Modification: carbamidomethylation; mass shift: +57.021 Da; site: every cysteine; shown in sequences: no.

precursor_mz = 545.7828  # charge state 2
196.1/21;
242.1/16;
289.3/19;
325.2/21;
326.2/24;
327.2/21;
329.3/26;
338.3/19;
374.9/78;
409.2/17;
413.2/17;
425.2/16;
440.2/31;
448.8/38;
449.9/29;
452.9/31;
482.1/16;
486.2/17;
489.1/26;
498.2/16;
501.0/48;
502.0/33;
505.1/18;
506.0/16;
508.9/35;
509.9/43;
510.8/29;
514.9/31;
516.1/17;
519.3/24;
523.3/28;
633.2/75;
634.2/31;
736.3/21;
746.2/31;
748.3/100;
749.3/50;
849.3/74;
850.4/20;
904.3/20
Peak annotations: y2 at 338.3; y3 at 409.2; y4 at 523.3; y6 at 748.3; y6(2+) at 374.9; y7 at 849.3; y7(2+) at 425.2; b2 at 242.1; b4 at 440.2; b3-18 at 325.2; b7-17 at 736.3; b3-17 or y5(2+) at 326.2; y6 M+1 at 749.3; y7 M+1 at 850.4
Assignment: QITPQNAYR
Est. probability: 99%
Modified residues: none
Monoisotopic mass: 1089.5567 Da
Precursor error: -5.2 ppm
Explained intensity: 41%
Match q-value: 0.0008
Protein match: Quinoprotein glucose dehydrogenase (gcd, Q88MX4)

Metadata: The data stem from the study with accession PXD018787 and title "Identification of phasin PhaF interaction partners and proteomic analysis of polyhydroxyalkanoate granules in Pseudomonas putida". The sample comes from Pseudomonas putida KT2440. Digest: trypsin. The measurements used LTQ Orbitrap Velos as the mass spectrometer and CID for fragmentation. Fragment tolerance: 0.5 m/z.